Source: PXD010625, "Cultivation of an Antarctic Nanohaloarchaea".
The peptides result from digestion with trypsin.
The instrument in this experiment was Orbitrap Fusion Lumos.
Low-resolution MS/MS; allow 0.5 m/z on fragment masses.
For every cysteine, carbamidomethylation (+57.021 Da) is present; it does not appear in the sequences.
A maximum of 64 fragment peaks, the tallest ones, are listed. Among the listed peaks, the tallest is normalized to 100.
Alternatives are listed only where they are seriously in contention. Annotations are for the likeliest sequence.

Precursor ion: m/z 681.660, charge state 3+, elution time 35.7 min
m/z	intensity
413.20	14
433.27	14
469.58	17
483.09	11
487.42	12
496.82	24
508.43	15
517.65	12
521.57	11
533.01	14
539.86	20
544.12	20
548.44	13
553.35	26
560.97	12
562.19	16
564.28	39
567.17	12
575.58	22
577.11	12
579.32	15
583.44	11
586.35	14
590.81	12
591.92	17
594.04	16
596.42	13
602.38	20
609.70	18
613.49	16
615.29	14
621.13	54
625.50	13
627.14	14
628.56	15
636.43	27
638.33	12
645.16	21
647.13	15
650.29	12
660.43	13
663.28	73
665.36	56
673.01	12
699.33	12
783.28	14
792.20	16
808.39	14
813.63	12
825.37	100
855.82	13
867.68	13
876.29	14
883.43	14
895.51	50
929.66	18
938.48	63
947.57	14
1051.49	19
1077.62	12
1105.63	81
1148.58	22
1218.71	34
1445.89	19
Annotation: 665.36 y5; 825.37 y6; 413.20 y6^2; 938.48 y7; 1051.49 y8; 1148.58 y9; 1445.89 y12; 792.20 y13^2; 560.97 y14^3; 876.29 y15^2; 895.51 b8; 496.82 b9^2; 1105.63 b10; 553.35 b10^2; 1218.71 b11; 808.39 y6-NH3; 433.27 a4
Leading candidate: YEAPHPSLPLLCAM[Oxidation]E[Methyl]ER
How sure: 0.45
Close rivals: YEAPHPSLPLLCAM[Oxidation]EE[Methyl]R (confidence 0.45)